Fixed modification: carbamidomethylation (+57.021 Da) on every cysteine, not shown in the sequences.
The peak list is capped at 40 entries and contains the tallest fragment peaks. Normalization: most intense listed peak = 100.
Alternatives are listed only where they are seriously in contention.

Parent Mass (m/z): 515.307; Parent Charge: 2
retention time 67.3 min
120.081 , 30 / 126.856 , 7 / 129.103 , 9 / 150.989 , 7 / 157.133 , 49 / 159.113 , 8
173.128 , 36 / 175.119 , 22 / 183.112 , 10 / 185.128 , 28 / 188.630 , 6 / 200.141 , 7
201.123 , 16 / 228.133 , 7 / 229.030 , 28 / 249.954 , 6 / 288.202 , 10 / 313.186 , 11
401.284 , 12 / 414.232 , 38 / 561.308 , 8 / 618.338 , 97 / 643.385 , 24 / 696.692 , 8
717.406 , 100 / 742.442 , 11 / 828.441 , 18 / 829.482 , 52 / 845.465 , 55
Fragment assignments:
- y1, 175.12
- y2, 288.20
- y3, 401.28
- y5, 643.39
- y7, 829.48
- b2, 201.12
- b2-H2O, 183.11
- a2, 173.13
Potential peptides:
  SLSVQNLIR (99%)
Molecular formula: C44H80N14O14 | Share of listed intensity explained: 25% | Bonds covered: 5 of 8 | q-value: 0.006 | Protein match: Potassium voltage-gated channel subfamily KQT member 5 (KCNQ5, Q9NR82) | Observed mass: 1028.599 Da | Order not fixed by the main ion series: S1-L2, S3-V4, Q5-N6

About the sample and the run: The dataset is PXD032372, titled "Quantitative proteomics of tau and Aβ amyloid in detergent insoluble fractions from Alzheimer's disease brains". Taxon: Homo sapiens. Recorded for this sample: material: frontal cortex; clinical group: Alzheimer's disease. For digestion, trypsin was used. Instrument = Orbitrap Eclipse; fragmentation = HCD.